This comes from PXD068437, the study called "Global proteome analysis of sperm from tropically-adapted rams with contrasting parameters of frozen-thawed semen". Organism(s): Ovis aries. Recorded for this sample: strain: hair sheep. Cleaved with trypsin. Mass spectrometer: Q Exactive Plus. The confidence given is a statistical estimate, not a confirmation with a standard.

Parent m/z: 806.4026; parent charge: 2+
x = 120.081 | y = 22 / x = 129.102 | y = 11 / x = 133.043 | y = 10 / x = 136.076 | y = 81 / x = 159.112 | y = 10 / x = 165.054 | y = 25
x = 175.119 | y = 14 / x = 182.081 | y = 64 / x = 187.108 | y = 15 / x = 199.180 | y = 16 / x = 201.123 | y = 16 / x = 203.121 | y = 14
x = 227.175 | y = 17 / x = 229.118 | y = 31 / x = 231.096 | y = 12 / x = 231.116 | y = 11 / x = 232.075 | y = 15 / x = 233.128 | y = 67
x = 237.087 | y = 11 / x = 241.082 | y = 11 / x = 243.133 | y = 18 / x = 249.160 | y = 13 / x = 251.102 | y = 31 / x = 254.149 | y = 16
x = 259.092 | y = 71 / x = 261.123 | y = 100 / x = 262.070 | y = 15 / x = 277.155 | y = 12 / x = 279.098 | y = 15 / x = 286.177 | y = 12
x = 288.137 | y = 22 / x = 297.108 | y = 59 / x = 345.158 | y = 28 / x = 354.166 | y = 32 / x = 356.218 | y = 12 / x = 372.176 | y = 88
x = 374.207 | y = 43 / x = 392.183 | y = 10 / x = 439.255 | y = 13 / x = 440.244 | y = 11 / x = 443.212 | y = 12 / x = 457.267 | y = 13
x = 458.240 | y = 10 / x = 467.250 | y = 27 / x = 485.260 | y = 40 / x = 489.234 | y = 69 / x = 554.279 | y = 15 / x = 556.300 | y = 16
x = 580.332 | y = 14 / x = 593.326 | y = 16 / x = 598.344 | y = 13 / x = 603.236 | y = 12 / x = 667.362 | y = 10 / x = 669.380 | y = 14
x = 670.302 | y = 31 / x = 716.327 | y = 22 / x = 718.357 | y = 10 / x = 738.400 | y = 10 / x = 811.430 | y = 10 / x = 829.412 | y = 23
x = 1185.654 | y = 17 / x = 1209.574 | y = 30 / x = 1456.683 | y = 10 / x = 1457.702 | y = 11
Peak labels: 133.043 immonium C(cam) | 136.076 immonium Y | 182.081 y1 | 231.096 a2 | 241.082 b2-H2O | 259.092 b2 | 279.098 y2-H2O | 297.108 y2 | 345.158 internal IAC(cam) | 354.166 b3-H2O | 356.218 internal ELI | 372.176 b3 | 374.207 internal LPY | 392.183 y3-H2O | 457.267 a4 | 458.240 internal IIAC(cam) | 467.250 b4-H2O | 485.260 b4 | 489.234 internal PYID | 580.332 b5-H2O | 598.344 b5 | 669.380 b6 | 670.302 y5 | 829.412 b7
Sequence: EELIIAC(cam)LPYIDY - secure
Modified residues: carbamidomethylation on C7 | Precursor error: +0.3 ppm | Matched intensity: 51% | Bond coverage: 9 of 12 | Taxon: Ovis aries | Peptide ends: one end was not made by the enzyme